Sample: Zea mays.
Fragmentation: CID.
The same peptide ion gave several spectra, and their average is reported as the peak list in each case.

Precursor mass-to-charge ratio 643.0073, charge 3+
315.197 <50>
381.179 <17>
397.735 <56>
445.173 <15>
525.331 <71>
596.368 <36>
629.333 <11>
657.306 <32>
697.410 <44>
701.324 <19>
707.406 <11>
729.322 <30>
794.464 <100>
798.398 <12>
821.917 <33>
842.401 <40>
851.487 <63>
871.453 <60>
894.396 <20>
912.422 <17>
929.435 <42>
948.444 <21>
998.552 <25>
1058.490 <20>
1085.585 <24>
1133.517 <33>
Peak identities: 315.197: y3+, 381.179: int(VSGH), 397.735: y8++, 445.173: int(SGHY), 525.331: y5+, 596.368: y6+, 657.306: b13-H2O++, 697.410: y7+, 701.324: a7+, 729.322: b7+, 794.464: y8+, 821.917: y16++, 842.401: b8+, 851.487: y9+, 871.453: y17++, 929.435: b9+, 998.552: y10+, 1058.490: b10-H2O+, 1085.585: y11+, 1133.517: b11+
Likeliest peptide: NAVSGHYISFGPTAPIPAK - 0.99
PTMs: none
Formula: C89H135N23O25
Bond coverage: 11 of 18
Order not shown by the fragments: N1-A2, S4-Y7, P15-I16, P17-K19